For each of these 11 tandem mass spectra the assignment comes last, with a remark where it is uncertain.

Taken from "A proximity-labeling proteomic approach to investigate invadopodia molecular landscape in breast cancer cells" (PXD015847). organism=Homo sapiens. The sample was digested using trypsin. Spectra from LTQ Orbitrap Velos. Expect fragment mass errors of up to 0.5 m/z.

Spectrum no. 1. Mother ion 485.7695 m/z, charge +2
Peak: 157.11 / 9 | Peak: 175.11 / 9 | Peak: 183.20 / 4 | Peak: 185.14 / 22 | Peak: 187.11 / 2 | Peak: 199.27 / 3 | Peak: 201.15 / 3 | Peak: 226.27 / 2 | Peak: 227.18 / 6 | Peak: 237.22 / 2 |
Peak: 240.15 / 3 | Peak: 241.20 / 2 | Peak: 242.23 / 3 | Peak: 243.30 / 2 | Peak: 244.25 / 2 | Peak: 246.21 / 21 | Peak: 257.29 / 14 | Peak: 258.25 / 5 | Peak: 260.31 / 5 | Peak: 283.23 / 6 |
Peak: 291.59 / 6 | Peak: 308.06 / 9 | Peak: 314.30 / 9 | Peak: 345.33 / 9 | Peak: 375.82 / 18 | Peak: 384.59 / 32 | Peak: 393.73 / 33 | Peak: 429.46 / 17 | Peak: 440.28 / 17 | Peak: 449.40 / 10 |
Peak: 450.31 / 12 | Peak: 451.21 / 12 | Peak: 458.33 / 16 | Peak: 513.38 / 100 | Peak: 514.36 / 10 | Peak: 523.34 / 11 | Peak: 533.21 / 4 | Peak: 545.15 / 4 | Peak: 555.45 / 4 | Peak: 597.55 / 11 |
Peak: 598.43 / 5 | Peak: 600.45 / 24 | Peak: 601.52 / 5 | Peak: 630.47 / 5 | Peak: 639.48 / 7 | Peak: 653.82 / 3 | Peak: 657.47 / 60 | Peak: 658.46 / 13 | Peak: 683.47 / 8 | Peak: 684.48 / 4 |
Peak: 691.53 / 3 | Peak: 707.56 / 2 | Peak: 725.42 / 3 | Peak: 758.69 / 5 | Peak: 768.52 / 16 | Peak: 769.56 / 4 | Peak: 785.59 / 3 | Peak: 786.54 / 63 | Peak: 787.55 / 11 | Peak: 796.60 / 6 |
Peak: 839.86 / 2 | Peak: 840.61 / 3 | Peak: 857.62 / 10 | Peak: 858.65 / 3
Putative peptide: LAQ(deam)GSPAVAR, probability 99%
Chemical formula: C41H71N13O14 | Protein: SH3 and PX domain-containing protein 2A (SH3PXD2A, Q5TCZ1) | Order taken from the database: none
Explained peaks:
y1-H2O or a2 157.11
y1 175.11
b2 185.14
y2 246.21
y5²⁺ 257.29
b3 314.30
y3 345.33
y8²⁺ 393.73
y9²⁺ 429.46
b5-H2O 440.28
b5 458.33
y5 513.38
y5 M+1 514.36
b6 555.45
y6 600.45
y6 M+1 601.52
y7-H2O 639.48
y7 657.47
y7 M+1 658.46
b8-H2O 707.56
b8 725.42
y8-H2O or a9 768.52
y8 786.54
y8 M+1 787.55
b9 796.60
y9-NH3 840.61
y9 857.62
y9 M+1 858.65

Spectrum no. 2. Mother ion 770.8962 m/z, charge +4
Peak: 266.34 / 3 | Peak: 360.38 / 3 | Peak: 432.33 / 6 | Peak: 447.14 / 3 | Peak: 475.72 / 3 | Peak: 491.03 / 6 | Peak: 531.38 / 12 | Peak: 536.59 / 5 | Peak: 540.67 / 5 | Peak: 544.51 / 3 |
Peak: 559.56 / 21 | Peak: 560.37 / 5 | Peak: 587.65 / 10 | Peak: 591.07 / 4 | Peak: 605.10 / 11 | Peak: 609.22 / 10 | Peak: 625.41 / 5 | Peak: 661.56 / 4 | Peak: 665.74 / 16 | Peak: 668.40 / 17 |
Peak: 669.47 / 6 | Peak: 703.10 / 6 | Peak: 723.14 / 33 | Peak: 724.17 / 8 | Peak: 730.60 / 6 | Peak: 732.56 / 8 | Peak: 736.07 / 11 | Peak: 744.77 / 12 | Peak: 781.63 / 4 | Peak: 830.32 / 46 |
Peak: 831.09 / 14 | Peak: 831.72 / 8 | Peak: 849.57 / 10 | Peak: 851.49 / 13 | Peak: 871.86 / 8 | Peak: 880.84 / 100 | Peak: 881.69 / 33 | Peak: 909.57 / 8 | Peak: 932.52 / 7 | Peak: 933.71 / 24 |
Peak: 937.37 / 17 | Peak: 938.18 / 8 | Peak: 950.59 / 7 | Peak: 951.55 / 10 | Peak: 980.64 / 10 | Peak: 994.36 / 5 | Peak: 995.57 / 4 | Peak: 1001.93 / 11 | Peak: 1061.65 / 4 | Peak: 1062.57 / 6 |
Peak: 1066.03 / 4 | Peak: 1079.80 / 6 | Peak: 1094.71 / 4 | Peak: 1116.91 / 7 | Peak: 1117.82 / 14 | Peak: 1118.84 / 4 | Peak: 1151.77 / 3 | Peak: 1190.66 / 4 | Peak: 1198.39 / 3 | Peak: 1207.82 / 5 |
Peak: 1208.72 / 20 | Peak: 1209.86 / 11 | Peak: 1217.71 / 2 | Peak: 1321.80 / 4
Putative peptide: (ac)-LQVEHTVTEEITDVDLVHAQIHVAEGR, probability 85%
Chemical formula: C133H214N38O46 | Protein: Pyruvate carboxylase, mitochondrial (PC, P11498) | Order taken from the database: L1-V7, D13-V14, A24-R27
Explained peaks:
y4 432.33
y9²⁺ 491.03
y5 531.38
y10²⁺ 559.56
y16³⁺ 587.65
b10²⁺ 605.10
y11²⁺ 609.22
b11²⁺ 661.56
y12²⁺ 665.74
y6 668.40
y6 M+1 669.47
y13²⁺ 723.14
b6-H2O 732.56
y20³⁺ 744.77
y7 781.63
y15²⁺ 830.32
b7 849.57
y16²⁺ 880.84
y8 909.57
y17²⁺ 937.37
b8 950.59
y9 980.64
y18²⁺ 1001.93
b9-H2O 1061.65
b9-NH3 1062.57
y20²⁺ 1116.91
y10 1117.82
y10 M+1 1118.84
b10-H2O 1190.66
b10 1208.72
b10 M+1 1209.86
b11 1321.80

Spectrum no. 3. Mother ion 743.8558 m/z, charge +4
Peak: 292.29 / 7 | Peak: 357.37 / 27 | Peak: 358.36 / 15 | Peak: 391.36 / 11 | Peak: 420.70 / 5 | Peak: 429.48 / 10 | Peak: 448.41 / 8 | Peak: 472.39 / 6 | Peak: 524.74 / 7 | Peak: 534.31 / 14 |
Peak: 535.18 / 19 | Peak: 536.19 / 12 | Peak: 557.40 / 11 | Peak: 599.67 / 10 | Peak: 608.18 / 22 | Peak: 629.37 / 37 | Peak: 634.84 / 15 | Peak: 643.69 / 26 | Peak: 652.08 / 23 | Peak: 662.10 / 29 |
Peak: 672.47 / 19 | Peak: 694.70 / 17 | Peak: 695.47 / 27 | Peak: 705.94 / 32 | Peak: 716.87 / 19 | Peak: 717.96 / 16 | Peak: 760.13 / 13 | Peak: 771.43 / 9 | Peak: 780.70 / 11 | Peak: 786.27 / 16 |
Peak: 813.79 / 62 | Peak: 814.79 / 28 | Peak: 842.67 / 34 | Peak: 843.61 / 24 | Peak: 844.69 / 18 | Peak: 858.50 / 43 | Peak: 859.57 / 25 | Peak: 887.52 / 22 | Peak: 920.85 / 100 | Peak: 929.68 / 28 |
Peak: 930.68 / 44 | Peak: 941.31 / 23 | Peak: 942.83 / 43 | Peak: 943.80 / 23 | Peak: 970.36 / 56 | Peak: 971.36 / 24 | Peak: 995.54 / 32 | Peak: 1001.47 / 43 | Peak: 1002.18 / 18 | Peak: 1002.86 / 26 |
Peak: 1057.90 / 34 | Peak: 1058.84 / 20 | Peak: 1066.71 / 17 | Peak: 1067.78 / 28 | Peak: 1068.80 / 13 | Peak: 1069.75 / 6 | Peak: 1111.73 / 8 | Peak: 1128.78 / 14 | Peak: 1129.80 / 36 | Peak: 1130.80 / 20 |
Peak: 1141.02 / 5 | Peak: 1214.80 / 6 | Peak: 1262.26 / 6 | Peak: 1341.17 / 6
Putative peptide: VEPPKKEGTEEQDTFVSVIYC(cam)SGTDR isolated at M+1, probability 90%
Chemical formula: C127H199N33O47S | Protein: Dual E2 ubiquitin-conjugating enzyme/E3 ubiquitin-protein ligase BIRC6 (BIRC6, Q9NR09) | Order taken from the database: V1-V18, T24-R26
Explained peaks:
y3 391.36
y4 448.41
b5-NH3 534.31
y5 535.18
y6 695.47
b20³⁺ 760.13
y7 858.50
y7 M+1 859.57
b17-H2O²⁺ 942.83
b18²⁺ 1001.47
b19²⁺ 1057.90

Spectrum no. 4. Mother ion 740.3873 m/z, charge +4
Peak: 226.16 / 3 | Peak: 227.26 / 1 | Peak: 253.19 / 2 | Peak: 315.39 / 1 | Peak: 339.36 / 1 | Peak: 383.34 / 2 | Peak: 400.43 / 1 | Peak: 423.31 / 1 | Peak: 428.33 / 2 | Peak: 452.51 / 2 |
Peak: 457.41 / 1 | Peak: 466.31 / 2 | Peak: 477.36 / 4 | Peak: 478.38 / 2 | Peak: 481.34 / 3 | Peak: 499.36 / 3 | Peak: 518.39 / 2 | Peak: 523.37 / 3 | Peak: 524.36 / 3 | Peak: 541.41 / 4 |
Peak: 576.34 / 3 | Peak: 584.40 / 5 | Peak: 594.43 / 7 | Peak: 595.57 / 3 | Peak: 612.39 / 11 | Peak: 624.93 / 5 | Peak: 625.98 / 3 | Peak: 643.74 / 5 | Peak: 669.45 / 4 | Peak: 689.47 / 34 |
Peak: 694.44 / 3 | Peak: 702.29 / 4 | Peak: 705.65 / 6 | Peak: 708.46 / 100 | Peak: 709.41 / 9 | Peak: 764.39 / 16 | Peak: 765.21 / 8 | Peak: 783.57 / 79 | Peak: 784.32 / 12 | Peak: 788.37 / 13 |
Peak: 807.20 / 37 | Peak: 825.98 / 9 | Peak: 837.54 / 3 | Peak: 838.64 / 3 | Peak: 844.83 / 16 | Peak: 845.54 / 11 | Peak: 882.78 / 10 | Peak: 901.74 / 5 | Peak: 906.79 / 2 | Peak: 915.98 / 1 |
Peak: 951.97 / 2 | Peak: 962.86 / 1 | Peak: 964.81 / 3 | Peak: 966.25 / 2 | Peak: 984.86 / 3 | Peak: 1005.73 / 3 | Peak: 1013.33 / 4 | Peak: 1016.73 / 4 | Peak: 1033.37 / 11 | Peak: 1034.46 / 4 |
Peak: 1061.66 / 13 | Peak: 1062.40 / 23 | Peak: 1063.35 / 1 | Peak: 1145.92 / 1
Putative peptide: none found

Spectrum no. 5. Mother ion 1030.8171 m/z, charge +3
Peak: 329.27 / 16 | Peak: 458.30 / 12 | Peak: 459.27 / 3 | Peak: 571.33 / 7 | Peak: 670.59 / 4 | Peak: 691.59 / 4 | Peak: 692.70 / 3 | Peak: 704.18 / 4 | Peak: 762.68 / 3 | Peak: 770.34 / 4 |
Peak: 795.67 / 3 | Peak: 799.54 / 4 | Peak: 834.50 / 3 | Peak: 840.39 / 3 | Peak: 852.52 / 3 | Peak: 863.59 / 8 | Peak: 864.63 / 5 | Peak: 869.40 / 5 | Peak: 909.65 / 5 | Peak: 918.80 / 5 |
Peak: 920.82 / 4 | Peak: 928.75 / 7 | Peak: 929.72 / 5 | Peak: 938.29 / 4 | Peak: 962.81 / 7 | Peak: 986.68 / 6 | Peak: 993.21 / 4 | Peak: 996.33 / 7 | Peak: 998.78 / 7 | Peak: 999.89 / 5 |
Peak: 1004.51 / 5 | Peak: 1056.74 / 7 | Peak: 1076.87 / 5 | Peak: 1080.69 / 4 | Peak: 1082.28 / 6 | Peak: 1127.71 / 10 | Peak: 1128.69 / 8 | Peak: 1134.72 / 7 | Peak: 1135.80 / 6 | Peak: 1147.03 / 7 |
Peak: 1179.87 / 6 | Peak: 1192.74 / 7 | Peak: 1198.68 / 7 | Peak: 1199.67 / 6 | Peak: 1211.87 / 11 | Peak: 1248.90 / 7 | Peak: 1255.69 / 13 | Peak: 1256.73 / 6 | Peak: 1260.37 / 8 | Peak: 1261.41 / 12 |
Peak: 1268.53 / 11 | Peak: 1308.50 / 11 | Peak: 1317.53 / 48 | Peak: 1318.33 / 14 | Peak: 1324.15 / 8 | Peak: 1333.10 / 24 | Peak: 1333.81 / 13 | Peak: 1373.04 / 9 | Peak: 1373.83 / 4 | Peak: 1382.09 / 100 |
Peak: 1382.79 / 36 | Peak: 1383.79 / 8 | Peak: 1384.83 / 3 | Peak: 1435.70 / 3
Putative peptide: RESAAS(ph)GLGGLLEEEGAGAGAAQEEVLEPGR, probability 50%; alternatively RES(ph)AASGLGGLLEEEGAGAGAAQEEVLEPGR, probability 40%
Protein: 182 kDa tankyrase-1-binding protein (TNKS1BP1, Q9C0C2)
Explained peaks, taking the likeliest candidate:
y3 329.27
y4 458.30
y4 M+1 459.27
y5 571.33
y6 670.59
y7 799.54
b8 852.52
b19-H3PO4²⁺ 869.40
y9 1056.74
b23²⁺ 1082.28
y10 1127.71
y10 M+1 1128.69
b12 1192.74
y11 1198.68
y11 M+1 1199.67
b26-H3PO4²⁺ 1211.87
y12 1255.69
y12 M+1 1256.73
b26²⁺ 1260.37
b27-H3PO4²⁺ 1268.53
b27-H2O²⁺ or b27-NH3²⁺ 1308.50
b27²⁺ 1317.53
y27²⁺ 1324.15
b28-H3PO4²⁺ 1333.10
b28-H2O²⁺ or b28-NH3²⁺ 1373.04
b28²⁺ 1382.09
y14 1383.79
y14 M+1 1384.83

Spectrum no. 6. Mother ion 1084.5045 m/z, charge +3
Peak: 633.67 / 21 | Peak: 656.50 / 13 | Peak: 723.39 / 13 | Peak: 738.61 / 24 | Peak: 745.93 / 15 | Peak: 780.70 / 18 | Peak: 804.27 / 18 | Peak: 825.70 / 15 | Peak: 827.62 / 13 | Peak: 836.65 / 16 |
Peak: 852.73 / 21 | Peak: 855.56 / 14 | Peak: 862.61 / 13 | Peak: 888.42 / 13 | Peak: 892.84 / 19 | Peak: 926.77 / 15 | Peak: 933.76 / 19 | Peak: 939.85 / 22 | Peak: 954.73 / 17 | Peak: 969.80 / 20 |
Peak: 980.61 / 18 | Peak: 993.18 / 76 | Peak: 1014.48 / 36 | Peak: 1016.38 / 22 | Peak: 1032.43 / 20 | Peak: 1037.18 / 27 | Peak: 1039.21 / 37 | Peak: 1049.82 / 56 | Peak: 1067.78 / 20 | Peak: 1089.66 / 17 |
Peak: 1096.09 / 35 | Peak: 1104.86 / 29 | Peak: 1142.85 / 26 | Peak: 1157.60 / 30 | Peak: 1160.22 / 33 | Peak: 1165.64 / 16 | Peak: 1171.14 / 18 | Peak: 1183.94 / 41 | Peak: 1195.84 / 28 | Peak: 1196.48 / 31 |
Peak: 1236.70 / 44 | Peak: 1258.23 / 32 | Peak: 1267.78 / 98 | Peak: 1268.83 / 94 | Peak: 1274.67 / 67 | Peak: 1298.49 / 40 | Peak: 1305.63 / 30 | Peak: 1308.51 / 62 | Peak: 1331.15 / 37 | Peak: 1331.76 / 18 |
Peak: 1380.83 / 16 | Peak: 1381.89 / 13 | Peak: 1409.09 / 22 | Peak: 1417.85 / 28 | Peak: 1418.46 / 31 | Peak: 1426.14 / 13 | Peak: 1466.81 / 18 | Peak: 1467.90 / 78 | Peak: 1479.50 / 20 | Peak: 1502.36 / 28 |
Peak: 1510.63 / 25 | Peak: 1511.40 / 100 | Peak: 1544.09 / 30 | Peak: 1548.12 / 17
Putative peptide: (ac)-KSDLFQDDLYPDTAGPEAALEAEEWVSGR, probability 30%
Explained peaks:
b5 633.67
y16²⁺ 836.65
y7 862.61
y8 933.76
y19²⁺ 993.18
b19²⁺ 1039.21
b9 1104.86
b21²⁺ 1160.22
b22²⁺ 1195.84
b10 1267.78
b10 M+1 1268.83
b25-H2O²⁺ 1409.09
b25²⁺ 1417.85
y14 1544.09

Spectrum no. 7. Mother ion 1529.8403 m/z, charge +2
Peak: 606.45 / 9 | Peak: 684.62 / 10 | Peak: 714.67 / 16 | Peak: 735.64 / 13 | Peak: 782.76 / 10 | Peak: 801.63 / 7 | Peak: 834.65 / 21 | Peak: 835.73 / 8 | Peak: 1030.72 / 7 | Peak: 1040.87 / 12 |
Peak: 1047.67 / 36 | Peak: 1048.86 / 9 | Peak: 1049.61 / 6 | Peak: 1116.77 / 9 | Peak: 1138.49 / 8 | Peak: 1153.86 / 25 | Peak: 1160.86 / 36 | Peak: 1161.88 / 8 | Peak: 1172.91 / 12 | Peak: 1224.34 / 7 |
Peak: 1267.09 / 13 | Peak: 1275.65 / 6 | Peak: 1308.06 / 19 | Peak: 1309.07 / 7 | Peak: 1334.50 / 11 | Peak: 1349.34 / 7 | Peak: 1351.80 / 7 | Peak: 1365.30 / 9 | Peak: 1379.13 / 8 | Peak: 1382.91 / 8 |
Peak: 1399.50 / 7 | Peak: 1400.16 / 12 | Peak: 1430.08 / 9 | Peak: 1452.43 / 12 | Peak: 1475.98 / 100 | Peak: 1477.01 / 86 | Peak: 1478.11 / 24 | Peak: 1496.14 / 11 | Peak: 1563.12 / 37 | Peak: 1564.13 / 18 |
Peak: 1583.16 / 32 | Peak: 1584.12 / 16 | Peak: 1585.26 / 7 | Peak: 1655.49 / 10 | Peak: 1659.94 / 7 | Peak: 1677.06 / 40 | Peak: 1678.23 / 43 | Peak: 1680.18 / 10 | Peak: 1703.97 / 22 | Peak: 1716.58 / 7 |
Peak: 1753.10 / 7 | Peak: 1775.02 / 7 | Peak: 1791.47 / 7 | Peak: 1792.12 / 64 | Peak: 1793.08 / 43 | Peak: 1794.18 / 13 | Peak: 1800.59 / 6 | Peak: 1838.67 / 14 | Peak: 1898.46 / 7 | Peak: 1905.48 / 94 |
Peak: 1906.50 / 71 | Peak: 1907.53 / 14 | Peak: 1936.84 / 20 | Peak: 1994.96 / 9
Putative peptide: FLLQLVSPAAILDNSPAFLNVVETNPFK isolated at M+1, probability 98%
Chemical formula: C144H225N33O40 | Protein: Spindle assembly abnormal protein 6 homolog (SASS6, Q6UVJ0) | Order taken from the database: F1-L2, L3-V6, P8-A10, N20-V21, T24-K28
Explained peaks:
y5 606.45
b6 714.67
y6 735.64
b7 801.63
y7 834.65
y7 M+1 835.73
y9-NH3 1030.72
b10 1040.87
y9 1047.67
y9 M+1 1048.86
b11 1153.86
y10 1160.86
y10 M+1 1161.88
y22²⁺ 1172.91
b12 1267.09
y11 1308.06
y11 M+1 1309.07
y12 1379.13
y26²⁺ 1399.50
y13 1475.98
y13 M+1 1477.01
b14 1496.14
y14 1563.12
y14 M+1 1564.13
b15 1583.16
b15 M+1 1584.12
y15-NH3 1659.94
y15 1677.06
y15 M+1 1678.23
b16 1680.18
y16-NH3 1775.02
y16 1792.12
y16 M+1 1793.08

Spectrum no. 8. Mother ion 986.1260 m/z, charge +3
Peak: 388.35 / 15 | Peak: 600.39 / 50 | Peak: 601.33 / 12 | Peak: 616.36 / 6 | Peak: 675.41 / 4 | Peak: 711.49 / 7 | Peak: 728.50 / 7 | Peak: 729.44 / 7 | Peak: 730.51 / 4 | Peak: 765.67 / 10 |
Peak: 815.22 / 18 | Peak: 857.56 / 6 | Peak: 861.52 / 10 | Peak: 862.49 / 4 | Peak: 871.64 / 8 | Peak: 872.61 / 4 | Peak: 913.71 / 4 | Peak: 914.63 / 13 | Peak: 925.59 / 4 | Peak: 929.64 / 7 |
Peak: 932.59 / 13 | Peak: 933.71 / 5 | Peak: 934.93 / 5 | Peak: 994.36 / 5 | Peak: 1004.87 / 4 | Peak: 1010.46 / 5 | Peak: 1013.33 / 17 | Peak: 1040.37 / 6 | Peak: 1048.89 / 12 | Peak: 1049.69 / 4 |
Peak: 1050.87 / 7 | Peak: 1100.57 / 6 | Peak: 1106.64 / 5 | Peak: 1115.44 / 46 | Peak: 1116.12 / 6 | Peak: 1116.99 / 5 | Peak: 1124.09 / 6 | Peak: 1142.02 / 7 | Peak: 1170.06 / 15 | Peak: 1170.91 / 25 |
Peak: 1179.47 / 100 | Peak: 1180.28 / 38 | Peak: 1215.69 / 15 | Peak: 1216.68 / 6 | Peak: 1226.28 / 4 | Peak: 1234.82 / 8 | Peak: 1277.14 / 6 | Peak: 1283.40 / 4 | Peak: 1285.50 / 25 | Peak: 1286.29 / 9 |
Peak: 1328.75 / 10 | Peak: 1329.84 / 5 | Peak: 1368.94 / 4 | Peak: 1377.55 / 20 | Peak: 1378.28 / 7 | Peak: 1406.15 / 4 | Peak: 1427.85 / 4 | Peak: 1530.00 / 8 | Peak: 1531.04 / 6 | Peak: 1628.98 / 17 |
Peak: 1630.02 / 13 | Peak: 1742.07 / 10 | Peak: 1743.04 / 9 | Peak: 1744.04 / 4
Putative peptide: (ac)-FGELEGWAPSHYLVLDENEQPDPSGK, probability 75%
Explained peaks:
y4 388.35
y6 600.39
y6 M+1 601.33
b6 675.41
y7-NH3 711.49
y7 728.50
b13²⁺ 765.67
b14²⁺ 815.22
y8 857.56
b7 861.52
b7 M+1 862.49
b15²⁺ 871.64
b8-H2O 914.63
b8 932.59
b8 M+1 933.71
y18²⁺ 1013.33
y19²⁺ 1048.89
b18²⁺ 1050.87
y10 1100.57
b19²⁺ 1115.44
y21²⁺ or b20-H2O²⁺ 1170.06
b20²⁺ 1179.47
y11 1215.69
y11 M+1 1216.68
y22²⁺ 1234.82
b22²⁺ 1285.50
y12 1328.75
y12 M+1 1329.84
b24²⁺ 1377.55
y13 1427.85
b13 1530.00
b13 M+1 1531.04
b14 1628.98
b14 M+1 1630.02
b15 1742.07
b15 M+1 1743.04

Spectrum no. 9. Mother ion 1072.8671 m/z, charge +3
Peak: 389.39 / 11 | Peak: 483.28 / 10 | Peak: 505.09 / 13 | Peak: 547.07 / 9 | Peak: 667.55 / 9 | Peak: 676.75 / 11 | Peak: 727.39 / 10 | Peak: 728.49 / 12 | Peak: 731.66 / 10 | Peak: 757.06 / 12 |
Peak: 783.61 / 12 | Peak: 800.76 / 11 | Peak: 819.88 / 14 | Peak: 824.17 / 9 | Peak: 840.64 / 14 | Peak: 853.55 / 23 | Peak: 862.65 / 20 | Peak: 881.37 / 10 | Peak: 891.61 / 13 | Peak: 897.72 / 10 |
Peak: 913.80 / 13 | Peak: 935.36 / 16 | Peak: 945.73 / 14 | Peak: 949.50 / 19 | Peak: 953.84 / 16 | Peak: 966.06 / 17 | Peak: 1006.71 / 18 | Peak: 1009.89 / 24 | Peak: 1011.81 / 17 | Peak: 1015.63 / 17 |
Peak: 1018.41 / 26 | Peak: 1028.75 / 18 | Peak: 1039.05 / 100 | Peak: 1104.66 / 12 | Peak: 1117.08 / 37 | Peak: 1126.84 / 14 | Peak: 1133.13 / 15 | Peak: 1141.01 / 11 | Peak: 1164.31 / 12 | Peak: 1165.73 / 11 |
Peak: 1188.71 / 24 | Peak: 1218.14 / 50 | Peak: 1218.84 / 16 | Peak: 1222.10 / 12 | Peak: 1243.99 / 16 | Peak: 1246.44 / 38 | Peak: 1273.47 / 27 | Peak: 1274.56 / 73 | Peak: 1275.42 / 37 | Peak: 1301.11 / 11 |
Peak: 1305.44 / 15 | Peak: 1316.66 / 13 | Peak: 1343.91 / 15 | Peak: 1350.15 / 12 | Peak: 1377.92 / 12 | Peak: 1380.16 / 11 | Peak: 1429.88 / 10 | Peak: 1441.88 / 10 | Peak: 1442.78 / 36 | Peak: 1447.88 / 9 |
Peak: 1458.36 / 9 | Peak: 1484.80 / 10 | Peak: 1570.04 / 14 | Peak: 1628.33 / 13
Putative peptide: not identified

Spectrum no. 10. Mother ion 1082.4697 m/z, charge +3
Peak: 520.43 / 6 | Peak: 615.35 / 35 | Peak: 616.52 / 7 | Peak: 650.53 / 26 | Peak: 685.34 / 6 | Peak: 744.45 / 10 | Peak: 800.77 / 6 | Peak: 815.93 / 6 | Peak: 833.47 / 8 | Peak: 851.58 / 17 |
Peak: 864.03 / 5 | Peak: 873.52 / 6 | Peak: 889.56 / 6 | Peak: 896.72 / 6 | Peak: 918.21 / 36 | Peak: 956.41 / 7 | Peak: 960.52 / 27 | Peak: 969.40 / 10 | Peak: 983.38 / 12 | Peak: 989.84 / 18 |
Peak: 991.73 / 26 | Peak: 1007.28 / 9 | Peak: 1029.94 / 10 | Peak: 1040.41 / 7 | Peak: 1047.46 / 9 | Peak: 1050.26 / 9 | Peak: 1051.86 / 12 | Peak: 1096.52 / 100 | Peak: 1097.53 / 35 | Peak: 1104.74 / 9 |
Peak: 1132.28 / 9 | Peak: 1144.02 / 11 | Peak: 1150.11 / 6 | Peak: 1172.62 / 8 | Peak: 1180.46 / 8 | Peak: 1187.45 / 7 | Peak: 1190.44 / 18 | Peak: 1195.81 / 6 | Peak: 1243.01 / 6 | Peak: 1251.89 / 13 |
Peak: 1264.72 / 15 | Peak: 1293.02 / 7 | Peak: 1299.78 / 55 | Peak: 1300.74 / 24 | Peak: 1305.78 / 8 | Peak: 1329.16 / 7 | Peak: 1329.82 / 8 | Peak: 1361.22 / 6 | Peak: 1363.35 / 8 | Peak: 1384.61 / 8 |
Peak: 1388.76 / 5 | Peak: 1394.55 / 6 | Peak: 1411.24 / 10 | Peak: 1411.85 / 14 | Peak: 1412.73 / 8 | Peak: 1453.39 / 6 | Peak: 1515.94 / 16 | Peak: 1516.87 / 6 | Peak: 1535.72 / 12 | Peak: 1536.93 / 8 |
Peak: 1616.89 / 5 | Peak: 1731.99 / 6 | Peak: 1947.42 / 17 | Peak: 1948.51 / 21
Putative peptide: (cam)-YEEPEYDIPAFGFDSEPELSEEPVEDR, probability 30%; alternatively YEEPE(cam)YDIPAFGFDSEPELSEEPVEDR, probability 15%; alternatively YEEPEYD(cam)IPAFGFDSEPELSEEPVEDR, probability 15%; alternatively YEE(cam)PEYDIPAFGFDSEPELSEEPVEDR, probability 5%
Explained peaks, taking the likeliest candidate:
y5 615.35
y5 M+1 616.52
y11²⁺ 650.53
y6 744.45
y14²⁺ 815.93
y7 873.52
y15²⁺ 889.56
y16²⁺ 918.21
y8 960.52
b7 983.38
y17²⁺ 991.73
b8 1096.52
b8 M+1 1097.53
y20²⁺ 1132.28
b21²⁺ 1251.89
b10 1264.72
y11 1299.78
y11 M+1 1300.74
b11 or y12-NH3 1411.85
y13 1515.94
y13 M+1 1516.87

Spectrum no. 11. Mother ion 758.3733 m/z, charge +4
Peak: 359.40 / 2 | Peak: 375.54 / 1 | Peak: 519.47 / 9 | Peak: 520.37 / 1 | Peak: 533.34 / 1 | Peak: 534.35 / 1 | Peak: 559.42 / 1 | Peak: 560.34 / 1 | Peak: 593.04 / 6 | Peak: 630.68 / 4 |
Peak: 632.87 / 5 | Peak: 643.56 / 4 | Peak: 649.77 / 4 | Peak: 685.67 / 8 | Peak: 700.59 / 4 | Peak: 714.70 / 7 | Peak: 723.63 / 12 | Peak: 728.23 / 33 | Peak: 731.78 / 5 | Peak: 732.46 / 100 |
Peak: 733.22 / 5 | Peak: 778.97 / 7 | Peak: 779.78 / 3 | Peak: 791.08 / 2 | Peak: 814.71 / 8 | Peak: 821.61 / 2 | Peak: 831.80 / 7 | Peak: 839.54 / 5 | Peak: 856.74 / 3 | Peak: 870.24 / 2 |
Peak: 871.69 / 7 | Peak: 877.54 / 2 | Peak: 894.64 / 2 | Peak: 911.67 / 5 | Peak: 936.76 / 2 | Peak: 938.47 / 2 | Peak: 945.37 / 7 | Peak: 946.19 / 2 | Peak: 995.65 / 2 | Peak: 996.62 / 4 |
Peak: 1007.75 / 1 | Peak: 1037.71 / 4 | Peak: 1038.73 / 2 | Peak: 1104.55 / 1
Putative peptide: GHNC(cam)PKPVLNFYEANFPANVMD(cam)VIAR, probability 20%; alternatively GHNC(cam)PKPVLNFYEANFPANVM(cam)DVIAR, probability 20%
Explained peaks, taking the likeliest candidate:
b13³⁺ 519.47
b11²⁺ 632.87
b13²⁺ 778.97
b15²⁺ 871.69